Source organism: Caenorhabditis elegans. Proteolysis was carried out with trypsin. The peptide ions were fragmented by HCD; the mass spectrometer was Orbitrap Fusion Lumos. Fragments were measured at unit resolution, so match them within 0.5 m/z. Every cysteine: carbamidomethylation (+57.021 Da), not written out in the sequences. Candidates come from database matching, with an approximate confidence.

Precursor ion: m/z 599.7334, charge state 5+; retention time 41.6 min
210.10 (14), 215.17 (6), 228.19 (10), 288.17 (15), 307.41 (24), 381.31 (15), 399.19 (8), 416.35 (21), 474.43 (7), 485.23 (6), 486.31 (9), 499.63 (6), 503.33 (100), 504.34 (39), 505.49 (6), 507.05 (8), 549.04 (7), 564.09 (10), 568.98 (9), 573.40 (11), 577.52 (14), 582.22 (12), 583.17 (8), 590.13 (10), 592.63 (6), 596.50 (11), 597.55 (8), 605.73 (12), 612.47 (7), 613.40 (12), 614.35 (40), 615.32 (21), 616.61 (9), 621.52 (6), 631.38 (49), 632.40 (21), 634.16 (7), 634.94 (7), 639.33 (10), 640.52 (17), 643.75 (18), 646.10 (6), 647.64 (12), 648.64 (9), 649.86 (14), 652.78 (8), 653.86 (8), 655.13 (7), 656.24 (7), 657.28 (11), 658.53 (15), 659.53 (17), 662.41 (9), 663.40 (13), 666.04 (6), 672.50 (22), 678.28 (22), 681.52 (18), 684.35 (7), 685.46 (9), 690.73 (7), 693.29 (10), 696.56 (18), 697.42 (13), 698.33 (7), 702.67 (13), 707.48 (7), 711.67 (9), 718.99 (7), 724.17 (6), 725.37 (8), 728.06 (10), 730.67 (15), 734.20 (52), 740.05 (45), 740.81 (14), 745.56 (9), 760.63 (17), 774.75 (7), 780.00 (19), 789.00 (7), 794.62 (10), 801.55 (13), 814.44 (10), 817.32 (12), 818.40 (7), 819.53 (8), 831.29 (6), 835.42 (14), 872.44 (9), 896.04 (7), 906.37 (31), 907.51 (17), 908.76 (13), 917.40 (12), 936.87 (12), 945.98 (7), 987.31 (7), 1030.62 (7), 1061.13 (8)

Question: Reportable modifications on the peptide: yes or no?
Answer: No modifications to list.

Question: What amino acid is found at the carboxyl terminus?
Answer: Arginine (R).

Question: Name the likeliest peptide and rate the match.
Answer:
1) AGVLAHLEDIRDEKLATILTGFQSQIR, 99%

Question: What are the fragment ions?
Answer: 503.33 -> y4, 631.38 -> y5, 740.05 -> b21+++, 614.35 -> y5-NH3, 504.34 -> y4 M+1, 906.37 -> b9, 632.40 -> y5 M+1, 416.35 -> y3, 615.32 -> y5-NH3 M+1, 907.51 -> b9 M+1, 288.17 -> y2, 835.42 -> y7, 210.10 -> b3-H2O, 613.40 -> y5-H2O, 596.50 -> prec-H2O^5, 228.19 -> b3, 486.31 -> y4-NH3, 662.41 -> b7, 485.23 -> y4-H2O

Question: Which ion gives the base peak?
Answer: The identity of the m/z 503.33 peak is y4: the last 4 residues (SQIR), charge 1+.

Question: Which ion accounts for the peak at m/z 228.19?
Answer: m/z: 228.19 | Ion: b3 | Description: the first 3 residues (AGV), charge 1+

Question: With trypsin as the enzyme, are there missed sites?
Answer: Yes; the enzyme missed 2, after R11 and K14.